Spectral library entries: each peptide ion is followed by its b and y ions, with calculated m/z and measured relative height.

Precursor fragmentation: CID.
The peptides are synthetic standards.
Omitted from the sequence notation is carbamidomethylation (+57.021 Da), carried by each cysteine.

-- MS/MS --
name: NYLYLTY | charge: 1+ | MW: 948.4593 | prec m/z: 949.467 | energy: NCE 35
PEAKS
- 278.1135 / 3 b2+
- 283.1288 / 2 y2+
- 391.1976 / 41 b3+
- 396.2129 / 2 y3+
- 554.2609 / 48 b4+
- 559.2762 / 12 y4+
- 667.3450 / 63 b5+
- 672.3603 / 7 y5+
- 768.3926 / 100 b6+
- 835.4236 / 1 y6+

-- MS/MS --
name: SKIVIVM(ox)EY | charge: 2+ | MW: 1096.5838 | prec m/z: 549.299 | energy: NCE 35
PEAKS
- 182.0812 / 7 y1+
- 216.1343 / 6 b2+
- 311.1237 / 6 y2+
- 329.2183 / 4 b3+
- 394.2409 / 2 b7++
- 428.2867 / 64 b4+
- 458.1591 / 100 y3+
- 458.7622 / 20 b8++
- 541.3708 / 65 b5+
- 557.2276 / 30 y4+
- 640.4392 / 94 b6+
- 670.3116 / 63 y5+
- 769.3801 / 7 y6+
- 787.4746 / 13 b7+
- 882.4641 / 12 y7+
- 916.5172 / 15 b8+

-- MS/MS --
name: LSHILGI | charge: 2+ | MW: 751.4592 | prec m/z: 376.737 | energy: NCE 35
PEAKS
- 132.1019 / 20 y1+
- 189.1234 / 62 y2+
- 201.1234 / 2 b2+
- 282.6788 / 1 b5++
- 302.2074 / 15 y3+
- 311.1896 / 3 b6++
- 320.1949 / 4 y6++
- 338.1823 / 10 b3+
- 415.2915 / 5 y4+
- 451.2664 / 29 b4+
- 552.3504 / 4 y5+
- 564.3504 / 100 b5+
- 621.3719 / 74 b6+
- 639.3824 / 17 y6+

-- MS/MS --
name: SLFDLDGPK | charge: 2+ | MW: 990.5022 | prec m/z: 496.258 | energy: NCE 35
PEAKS
- 201.1234 / 25 b2+
- 301.1870 / 4 y3+
- 348.1918 / 5 b3+
- 396.2003 / 9 y7++
- 416.2140 / 3 y4+
- 452.7424 / 2 y8++
- 463.2187 / 2 b4+
- 529.2980 / 3 y5+
- 576.3028 / 1 b5+
- 644.3250 / 16 y6+
- 691.3297 / 2 b6+
- 791.3934 / 100 y7+

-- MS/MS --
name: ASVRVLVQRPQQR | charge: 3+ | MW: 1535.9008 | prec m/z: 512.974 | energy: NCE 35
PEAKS
- 159.0764 / 5 b2+
- 175.1190 / 14 y1+
- 257.1608 / 1 b5++
- 264.6481 / 12 y4++
- 303.1775 / 4 y2+
- 313.7029 / 4 b6++
- 342.6986 / 4 y5++
- 363.2371 / 4 b7++
- 406.7279 / 8 y6++
- 414.2459 / 16 b4+
- 427.2664 / 7 b8++
- 431.2361 / 7 y3+
- 456.2621 / 21 y7++
- 505.3169 / 38 b9++
- 528.2889 / 87 y4+
- 553.8433 / 5 b10++
- 562.3384 / 75 y9++
- 617.8726 / 29 b11++
- 626.3984 / 46 b6+
- 681.9019 / 100 b12++
- 725.4669 / 46 b7+
- 853.5254 / 11 b8+

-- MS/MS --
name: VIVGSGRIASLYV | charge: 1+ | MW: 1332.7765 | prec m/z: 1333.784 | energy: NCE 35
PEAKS
- 669.4042 / 13 b7+
- 853.5254 / 1 b9+
- 878.5094 / 5 y8+
- 940.5574 / 4 b10+
- 965.5414 / 4 y9+
- 1022.5629 / 5 y10+
- 1053.6415 / 7 b11+
- 1121.6313 / 4 y11+
- 1216.7048 / 23 b12+
- 1234.7155 / 100 y12+